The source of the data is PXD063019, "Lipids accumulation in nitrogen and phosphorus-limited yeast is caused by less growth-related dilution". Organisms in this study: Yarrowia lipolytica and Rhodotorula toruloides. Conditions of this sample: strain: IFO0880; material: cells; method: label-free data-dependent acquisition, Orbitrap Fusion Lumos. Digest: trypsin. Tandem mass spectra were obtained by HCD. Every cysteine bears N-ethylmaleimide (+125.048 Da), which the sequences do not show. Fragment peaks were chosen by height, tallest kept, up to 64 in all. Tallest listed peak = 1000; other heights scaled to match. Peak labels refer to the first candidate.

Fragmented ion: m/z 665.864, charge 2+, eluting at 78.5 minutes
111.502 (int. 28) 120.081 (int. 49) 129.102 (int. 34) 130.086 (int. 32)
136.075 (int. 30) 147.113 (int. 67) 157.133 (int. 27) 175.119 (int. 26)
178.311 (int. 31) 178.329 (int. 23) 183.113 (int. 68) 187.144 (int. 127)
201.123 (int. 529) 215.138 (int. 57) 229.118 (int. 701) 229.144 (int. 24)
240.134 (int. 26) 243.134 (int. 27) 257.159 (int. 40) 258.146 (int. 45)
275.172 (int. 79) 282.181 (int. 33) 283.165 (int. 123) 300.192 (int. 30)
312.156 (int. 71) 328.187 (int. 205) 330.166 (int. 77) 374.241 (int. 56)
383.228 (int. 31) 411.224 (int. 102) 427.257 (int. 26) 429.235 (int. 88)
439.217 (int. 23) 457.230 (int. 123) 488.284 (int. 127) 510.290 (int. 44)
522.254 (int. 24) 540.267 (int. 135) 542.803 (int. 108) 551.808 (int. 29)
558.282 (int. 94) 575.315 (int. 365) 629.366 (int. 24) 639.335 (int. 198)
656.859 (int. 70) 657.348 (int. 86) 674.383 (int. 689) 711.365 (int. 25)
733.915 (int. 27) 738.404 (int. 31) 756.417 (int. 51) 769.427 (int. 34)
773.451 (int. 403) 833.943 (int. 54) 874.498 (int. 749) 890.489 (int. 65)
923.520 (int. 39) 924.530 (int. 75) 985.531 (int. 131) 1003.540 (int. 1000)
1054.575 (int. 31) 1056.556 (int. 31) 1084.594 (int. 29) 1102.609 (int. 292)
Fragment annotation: 147.113 (y1 +K) | 275.172 (y2 +Q) | 374.241 (y3 +V) | 488.284 (y4 +N) | 575.315 (y5 +S) | 674.383 (y6 +V) | 773.451 (y7 +V) | 874.498 (y8 +T) | 1003.540 (y9 +E) | 1102.609 (y10 +V) | 551.808 (y10++) | 229.118 (b2 +DL) | 328.187 (b3 +V) | 457.230 (b4 +E) | 558.282 (b5 +T) | 657.348 (b6 +V) | 756.417 (b7 +V) | 1056.556 (b10 +SNV) | 129.102 (y1-H2O) | 130.086 (y1-NH3) | 257.159 (y2-H2O) | 258.146 (y2-NH3) | 429.235 (y8-NH3++) | 985.531 (y9-H2O) | 1084.594 (y10-H2O) | 542.803 (y10-H2O++) | 439.217 (b4-H2O) | 540.267 (b5-H2O) | 639.335 (b6-H2O) | 738.404 (b7-H2O) | 201.123 (a2) | 300.192 (a3) | 656.859 (prec-H2O++) | 312.156 (internal VET-H2O) | 330.166 (internal VET)
Ranking:
1) DLVETVVSNVQK - 99%
PTMs: none | Theoretical neutral mass: 1329.7140 Da | Share of listed intensity explained: 84% | Residues whose order the peaks leave open: D1-L2